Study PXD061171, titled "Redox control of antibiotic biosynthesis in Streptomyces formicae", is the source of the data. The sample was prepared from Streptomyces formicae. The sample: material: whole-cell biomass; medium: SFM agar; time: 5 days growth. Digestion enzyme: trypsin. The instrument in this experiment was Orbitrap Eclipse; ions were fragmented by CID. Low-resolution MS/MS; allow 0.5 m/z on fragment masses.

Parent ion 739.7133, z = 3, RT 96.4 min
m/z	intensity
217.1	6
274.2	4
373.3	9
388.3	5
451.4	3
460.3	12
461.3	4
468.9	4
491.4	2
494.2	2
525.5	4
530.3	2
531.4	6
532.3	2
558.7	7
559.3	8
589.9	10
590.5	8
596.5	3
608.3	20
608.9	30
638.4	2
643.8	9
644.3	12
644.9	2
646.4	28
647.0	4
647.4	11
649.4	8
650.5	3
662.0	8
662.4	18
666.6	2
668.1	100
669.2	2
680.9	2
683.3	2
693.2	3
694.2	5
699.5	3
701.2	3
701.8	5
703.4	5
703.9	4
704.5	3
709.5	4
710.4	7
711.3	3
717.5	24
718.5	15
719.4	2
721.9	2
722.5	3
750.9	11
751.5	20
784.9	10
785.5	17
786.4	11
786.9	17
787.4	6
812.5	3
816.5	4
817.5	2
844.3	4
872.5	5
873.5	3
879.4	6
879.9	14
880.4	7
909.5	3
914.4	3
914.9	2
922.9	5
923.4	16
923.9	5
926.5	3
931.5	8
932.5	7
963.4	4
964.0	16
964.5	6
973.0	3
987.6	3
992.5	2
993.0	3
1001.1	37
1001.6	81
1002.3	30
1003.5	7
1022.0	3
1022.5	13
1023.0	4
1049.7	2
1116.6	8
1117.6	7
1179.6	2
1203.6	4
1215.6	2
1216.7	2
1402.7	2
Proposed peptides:
1. (+304.21)-WFAYDEVADVADASVVR, fairly high
Elemental formula: C95[13C]7H150N22[15N]2O31
Monoisotopic mass: 2216.1074 Da
Precursor error: +4.8 ppm
Share of listed intensity explained: 24%
Bonds covered: 16 of 16
Observed mass: 2216.118 Da
Order not fixed by the main ion series: none
Ion assignments: y2 at 274.2, y3 at 373.3, y4 at 460.3, y5 at 531.4, y6 at 646.4, y7 at 717.5, y8 at 816.5, y9 at 931.5, b1 at 491.4, b2 at 638.4, b3 at 709.5, b4 at 872.5, b5 at 987.6, b6 at 1116.6, b7 at 1215.6, b7(2+) at 608.3, b8(2+) at 644.3, b10(2+) at 750.9, b14(2+) at 923.4, b16(2+) at 1022.0, y7-18 at 699.5, y4 M+1 at 461.3, y5 M+1 at 532.3, y7 M+1 at 718.5, y8 M+1 at 817.5, b4 M+1 at 873.5, b7 M+1 at 1216.7